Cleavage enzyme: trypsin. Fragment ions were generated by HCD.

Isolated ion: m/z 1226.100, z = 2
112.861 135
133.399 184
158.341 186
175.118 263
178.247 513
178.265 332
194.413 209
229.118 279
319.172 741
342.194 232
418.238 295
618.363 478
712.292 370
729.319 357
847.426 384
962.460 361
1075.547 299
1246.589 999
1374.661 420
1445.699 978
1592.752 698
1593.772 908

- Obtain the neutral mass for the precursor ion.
  From (m/z − 1.00728) × 2 we get 2450.185 Da.

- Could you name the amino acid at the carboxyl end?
  It is arginine (R).

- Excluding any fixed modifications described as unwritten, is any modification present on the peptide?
  No, none.

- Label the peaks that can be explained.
  175.118 (y1 +R), 319.172 (y3 +SG), 418.238 (y4 +V), 618.363 (y6 +LS), 847.426 (y8 +ND), 962.460 (y9 +D), 1075.547 (y10 +I), 1246.589 (y12 +GN), 1374.661 (y13 +Q), 1445.699 (y14 +A), 1592.752 (y15 +F), 729.319 (b7-NH3), 229.118 (int(ID))

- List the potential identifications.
  ALFANDNLFAQGNIDNDLSVSGR (confident)

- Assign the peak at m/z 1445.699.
  m/z 1445.699 = y14; the last 14 residues (AQGNIDNDLSVSGR), charge 1+.

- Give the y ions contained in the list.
  y1, y3, y4, y6, y8, y9, y10, y12, y13, y14 and y15.